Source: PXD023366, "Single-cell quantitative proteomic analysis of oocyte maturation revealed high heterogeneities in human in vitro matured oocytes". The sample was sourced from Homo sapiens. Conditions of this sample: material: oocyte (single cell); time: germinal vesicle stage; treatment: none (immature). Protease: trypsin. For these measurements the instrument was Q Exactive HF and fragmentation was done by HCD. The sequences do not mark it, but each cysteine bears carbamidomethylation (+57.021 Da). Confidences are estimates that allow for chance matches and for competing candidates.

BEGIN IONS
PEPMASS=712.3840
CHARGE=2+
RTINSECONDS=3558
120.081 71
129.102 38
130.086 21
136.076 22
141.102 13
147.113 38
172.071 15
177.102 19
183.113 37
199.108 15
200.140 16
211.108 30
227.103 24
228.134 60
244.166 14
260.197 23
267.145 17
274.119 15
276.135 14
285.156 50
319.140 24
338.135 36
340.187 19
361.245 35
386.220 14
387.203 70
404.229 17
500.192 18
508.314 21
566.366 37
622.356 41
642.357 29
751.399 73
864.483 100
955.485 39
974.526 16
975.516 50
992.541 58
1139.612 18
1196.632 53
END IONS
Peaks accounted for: y1 at 147.113, y2 at 260.197, y3 at 361.245, y4 at 508.314, y5 at 622.356, y6 at 751.399, y7 at 864.483, y8 at 992.541, y9 at 1139.612, y10 at 1196.632, b2 at 228.134, b3 at 285.156, y1-H2O at 129.102, y1-NH3 at 130.086, y8-H2O at 974.526, y8-NH3 at 975.516, b2-NH3 at 211.108, b3-H2O at 267.145, a2 at 200.140, int(NG) at 172.071, int(FQ) at 276.135, int(NGF) at 319.140, immonium F at 120.081
Best candidate: LNGFQLENFTLK
How sure: very strong
Modified residues: none
Molecular formula: C66H102N16O19
Error: +1.9 ppm
Cleavages seen: 10 of 11
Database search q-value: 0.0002
Taxon: Homo sapiens
Precursor neutral mass: 1422.753 Da